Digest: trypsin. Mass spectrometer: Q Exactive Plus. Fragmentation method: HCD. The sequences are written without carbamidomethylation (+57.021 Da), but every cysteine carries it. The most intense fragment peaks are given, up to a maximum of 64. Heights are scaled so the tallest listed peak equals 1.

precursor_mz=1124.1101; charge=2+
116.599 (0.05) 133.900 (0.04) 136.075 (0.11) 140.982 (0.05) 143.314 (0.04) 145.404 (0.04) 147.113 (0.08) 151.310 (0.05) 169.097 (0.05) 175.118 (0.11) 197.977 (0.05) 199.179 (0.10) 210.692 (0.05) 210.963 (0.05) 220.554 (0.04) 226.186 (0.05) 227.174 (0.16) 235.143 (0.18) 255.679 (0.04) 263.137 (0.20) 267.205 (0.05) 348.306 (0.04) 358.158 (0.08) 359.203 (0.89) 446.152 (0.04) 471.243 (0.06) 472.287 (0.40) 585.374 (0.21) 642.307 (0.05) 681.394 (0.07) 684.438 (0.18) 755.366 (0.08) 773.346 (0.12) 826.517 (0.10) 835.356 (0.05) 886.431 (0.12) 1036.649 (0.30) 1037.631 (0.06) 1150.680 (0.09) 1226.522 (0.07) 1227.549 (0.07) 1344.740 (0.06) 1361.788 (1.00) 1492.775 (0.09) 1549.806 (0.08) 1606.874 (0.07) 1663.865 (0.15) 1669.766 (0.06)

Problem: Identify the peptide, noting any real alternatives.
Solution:
- LIIDEGGGMPNNPIAAVILPSR (prob. 99%)

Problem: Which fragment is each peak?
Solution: 175.118: y1, 359.203: y3, 472.287: y4, 585.374: y5, 684.438: y6, 826.517: y8, 1036.649: y10, 1150.680: y11, 1361.788: y13, 681.394: y13²⁺, 1606.874: y16, 1663.865: y17, 227.174: b2, 886.431: b9, 1344.740: y13-NH3, 199.179: a2, 358.158: int. IDE, 471.243: int. IIDE